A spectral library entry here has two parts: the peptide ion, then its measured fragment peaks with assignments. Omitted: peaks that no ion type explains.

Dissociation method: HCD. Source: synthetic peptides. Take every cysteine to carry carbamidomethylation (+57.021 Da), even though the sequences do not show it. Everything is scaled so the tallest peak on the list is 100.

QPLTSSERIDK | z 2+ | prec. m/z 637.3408
> 129.10,13 y1-H2O
> 130.09,4 y1-NH3
> 147.11,7 y1
> 187.14,5 int(LT-CO)
> 197.13,2 int(LT-H2O)
> 208.11,11 b2-H2O
> 209.09,6 b2-NH3
> 215.14,3 int(LT)
> 226.12,2 b2
> 262.14,3 y2
> 423.22,5 b4-NH3
> 441.23,2 b8-H2O++
> 468.25,7 y8++
> 515.78,2 y9-H2O++
> 524.78,5 y9++
> 531.32,3 y4
> 555.28,12 b10-H2O++
> 564.29,26 b10++
> 573.31,3 y10++
> 615.30,13 int(PLTSSE)
> 628.34,94 parent-H2O++
> 628.83,100 parent-NH3++
> 747.40,10 y6
> 834.43,19 y7
> 882.43,2 b8-NH3
> 918.46,2 y8-NH3
> 935.48,15 y8
> 1048.57,13 y9
> 1110.55,6 b10-NH3
Confidence: very high, 99%